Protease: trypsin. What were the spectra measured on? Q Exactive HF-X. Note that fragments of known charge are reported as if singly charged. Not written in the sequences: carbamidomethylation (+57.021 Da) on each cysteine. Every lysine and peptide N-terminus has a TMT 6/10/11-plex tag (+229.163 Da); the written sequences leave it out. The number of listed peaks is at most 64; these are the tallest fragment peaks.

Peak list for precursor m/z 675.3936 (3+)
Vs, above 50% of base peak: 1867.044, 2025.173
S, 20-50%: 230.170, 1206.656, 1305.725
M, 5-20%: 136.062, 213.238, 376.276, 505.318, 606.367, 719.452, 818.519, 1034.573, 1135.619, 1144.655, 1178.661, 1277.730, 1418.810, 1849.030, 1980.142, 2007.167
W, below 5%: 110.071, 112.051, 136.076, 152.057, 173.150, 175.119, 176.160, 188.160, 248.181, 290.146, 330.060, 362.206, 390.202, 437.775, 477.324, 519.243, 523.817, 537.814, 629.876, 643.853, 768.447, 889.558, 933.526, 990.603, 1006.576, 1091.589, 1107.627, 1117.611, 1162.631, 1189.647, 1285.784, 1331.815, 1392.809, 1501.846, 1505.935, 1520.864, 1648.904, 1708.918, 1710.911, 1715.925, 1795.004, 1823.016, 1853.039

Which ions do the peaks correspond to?
m/z 376.276: y1
m/z 505.318: y2
m/z 606.367: y3
m/z 719.452: y4
m/z 818.519: y5
m/z 889.558: y6
m/z 990.603: y7
m/z 1505.935: y10
m/z 390.202: b1
m/z 519.243: b2
m/z 933.526: b4
m/z 1034.573: b5
m/z 1135.619: b6
m/z 1206.656: b7
m/z 1305.725: b8
m/z 1418.810: b9
m/z 1648.904: b11
m/z 537.814: y8-NH3 2+
m/z 1117.611: b6-H2O
m/z 1501.846: b10-H2O
m/z 362.206: a1
m/z 1006.576: a5
m/z 1107.627: a6
m/z 1178.661: a7
m/z 1277.730: a8
m/z 230.170: tag ion

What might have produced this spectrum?
CEKGTTAVLTEK
Conf.: firm

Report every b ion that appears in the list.
b1, b2, b4, b5, b6, b7, b8, b9 and b11.

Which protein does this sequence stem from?
Proteasome subunit beta type-7 (PSMB7, Q99436), residues 247 to 258.